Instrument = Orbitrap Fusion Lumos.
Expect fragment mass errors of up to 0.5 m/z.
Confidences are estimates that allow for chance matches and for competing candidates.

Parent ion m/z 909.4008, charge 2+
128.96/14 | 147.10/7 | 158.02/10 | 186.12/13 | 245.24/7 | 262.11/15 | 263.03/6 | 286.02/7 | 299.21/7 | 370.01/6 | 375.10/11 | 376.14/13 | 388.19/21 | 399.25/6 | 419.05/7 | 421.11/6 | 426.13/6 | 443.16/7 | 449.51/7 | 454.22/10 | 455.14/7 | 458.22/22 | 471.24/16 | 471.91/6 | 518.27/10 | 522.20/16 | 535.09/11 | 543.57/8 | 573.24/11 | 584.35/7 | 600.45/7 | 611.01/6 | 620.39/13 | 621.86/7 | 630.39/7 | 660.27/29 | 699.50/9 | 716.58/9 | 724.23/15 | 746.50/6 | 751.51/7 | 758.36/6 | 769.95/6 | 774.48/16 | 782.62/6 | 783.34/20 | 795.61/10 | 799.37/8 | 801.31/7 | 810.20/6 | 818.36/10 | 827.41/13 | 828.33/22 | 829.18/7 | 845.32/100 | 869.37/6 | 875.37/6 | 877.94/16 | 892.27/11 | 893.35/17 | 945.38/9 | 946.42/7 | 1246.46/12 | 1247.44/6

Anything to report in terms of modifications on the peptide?
Yes, the peptide has phosphorylation on T12.

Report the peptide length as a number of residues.
16 residues.

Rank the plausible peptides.
QGAEGFTEGLET[+79.9663]QKDK
Confidence in the match: secure, 98%
Alternative assignments: n/a

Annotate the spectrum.
y1-H2O (128.96), y1 (147.10), a2 (158.02), b2 (186.12), y2-NH3 (245.24), y2 (262.11), b5-NH3 (426.13), b5 (443.16), y4 (518.27), b6-NH3 (573.24), y5 (699.50), y6-H2O (810.20), y6 (828.33), y6 M+1 (829.18), y15^2+ (845.32)

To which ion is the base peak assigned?
What appears at m/z 845.32 is y15^2+, namely the last 15 residues (GAEGFTEGLETQKDK), charge 2+.

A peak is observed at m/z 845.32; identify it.
The ion at m/z 845.32 is y15^2+, corresponding to the last 15 residues (GAEGFTEGLETQKDK), charge 2+.

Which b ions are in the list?
b2 and b5.